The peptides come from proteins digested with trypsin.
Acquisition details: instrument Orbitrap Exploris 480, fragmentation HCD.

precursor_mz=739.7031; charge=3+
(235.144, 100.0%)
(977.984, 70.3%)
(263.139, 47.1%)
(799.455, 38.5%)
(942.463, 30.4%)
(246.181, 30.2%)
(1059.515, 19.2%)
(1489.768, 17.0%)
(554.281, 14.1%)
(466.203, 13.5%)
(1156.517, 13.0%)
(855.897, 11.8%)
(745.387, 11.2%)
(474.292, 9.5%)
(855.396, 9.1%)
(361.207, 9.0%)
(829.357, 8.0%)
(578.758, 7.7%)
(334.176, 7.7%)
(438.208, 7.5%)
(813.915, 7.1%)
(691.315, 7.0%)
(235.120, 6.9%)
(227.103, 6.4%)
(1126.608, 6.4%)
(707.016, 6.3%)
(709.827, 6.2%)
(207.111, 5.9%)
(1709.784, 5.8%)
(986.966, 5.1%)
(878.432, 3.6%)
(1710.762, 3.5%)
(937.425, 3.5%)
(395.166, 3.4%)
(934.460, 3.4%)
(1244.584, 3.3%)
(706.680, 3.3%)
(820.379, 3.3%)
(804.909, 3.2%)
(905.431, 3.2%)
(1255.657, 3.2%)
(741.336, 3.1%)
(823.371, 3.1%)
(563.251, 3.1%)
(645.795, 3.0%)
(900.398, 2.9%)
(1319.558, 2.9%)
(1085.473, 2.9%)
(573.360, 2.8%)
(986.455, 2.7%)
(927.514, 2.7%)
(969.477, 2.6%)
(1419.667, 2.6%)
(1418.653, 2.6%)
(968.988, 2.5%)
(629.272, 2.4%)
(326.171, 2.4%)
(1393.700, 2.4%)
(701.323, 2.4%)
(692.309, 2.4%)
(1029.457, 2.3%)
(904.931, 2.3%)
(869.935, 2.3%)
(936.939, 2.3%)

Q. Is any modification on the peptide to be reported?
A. Negative.

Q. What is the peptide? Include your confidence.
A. {"VYAGAEHPHEAQQPEVLDVK": "confident"}

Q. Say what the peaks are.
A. {"internal PE": 227.103, "internal HP": 235.120, "a2": 235.144, "y2": 246.181, "b2": 263.139, "internal PEV": 326.171, "b3": 334.176, "y3": 361.207, "internal GAEH": 395.166, "internal HEAQ": 466.203, "y4": 474.292, "internal PEVLD": 554.281, "y5": 573.360, "b12^2+": 645.795, "internal PHEAQQ": 691.315, "y19^3+": 706.680, "y19^3+ isotope": 707.016, "b13^2+": 709.827, "y13^2+": 745.387, "y7": 799.455, "y14-18^2+": 804.909, "y14^2+": 813.915, "y15^2+": 878.432, "y8": 927.514, "y17^2+": 942.463, "y18-17^2+": 969.477, "y18^2+": 977.984, "b18^2+": 986.455, "y19^2+": 1059.515, "y10": 1126.608, "y11": 1255.657, "b13": 1418.653, "b13 isotope": 1419.667, "y13": 1489.768}